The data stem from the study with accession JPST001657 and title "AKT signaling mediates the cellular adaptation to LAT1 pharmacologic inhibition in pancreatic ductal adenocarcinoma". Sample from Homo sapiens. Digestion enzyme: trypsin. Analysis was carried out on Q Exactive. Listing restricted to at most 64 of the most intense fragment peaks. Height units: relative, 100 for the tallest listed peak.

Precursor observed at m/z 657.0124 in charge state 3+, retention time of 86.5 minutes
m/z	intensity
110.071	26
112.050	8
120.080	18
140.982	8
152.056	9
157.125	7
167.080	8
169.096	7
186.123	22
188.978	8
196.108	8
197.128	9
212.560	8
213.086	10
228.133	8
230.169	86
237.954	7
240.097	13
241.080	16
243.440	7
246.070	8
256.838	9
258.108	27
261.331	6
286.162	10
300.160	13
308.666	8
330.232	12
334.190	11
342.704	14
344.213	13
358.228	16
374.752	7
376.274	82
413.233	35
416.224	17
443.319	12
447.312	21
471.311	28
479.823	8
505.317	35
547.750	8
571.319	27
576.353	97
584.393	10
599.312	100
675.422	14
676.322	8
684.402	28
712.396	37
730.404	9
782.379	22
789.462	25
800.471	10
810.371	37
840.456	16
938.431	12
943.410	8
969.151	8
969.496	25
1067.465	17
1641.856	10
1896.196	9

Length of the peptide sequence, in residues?
A total of 13 residues.

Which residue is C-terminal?
K, that is, lysine.

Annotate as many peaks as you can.
y1 at 376.274; y2 at 505.317; y3 at 576.353; y4 at 675.422; y5 at 789.462; b2 at 344.213; b5 at 810.371; b6 at 938.431; b7 at 1067.465; y8-H2O++ at 571.319; b3-H3PO4 at 413.233; b4-H3PO4 at 599.312; b5-H3PO4 at 712.396; b6-H3PO4 at 840.456; b7-H3PO4 at 969.496; a5 at 782.379; int(IN) at 228.133; int(QE-H2O) at 240.097; int(QE) at 258.108; intact tag at 230.169

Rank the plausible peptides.
[+229.1629]-GGS[+79.9663]WIQEINVAEK[+229.1629] (confidence 99%)

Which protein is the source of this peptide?
DNA-dependent protein kinase catalytic subunit (PRKDC, P78527), residues 4024 to 4036.